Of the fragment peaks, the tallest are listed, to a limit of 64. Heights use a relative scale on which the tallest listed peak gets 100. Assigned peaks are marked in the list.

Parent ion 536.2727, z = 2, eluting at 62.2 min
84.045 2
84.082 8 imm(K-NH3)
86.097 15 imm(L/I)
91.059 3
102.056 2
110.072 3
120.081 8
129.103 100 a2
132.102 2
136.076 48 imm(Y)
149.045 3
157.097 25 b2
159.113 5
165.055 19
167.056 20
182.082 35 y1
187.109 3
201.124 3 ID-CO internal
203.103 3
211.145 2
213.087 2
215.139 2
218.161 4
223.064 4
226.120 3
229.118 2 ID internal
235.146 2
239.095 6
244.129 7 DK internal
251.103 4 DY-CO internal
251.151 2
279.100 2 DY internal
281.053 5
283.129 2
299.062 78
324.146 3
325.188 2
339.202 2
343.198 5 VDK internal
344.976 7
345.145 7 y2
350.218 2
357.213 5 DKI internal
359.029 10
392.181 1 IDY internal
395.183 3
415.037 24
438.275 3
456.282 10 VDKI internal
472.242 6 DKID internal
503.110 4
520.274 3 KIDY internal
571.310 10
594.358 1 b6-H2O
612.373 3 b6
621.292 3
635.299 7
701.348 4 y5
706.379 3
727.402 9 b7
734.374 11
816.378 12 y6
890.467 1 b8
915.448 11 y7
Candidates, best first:
#1 GVVDKIDYY - 0.99
Modifications: none; Monoisotopic mass: 1070.5284 Da; Precursor error: +2.3 ppm; Intensity explained: 54%; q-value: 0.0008; Organism: Homo sapiens; Measured neutral mass: 1070.531 Da; Order taken from the database: G1-V2, K5-I6

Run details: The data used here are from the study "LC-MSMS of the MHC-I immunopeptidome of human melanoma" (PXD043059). Sample: Homo sapiens. Sample details: extract: MHC class I immunoprecipitated peptides. Keep in mind that nobody digested this sample with a protease before measuring it. Instrument | orbitrap.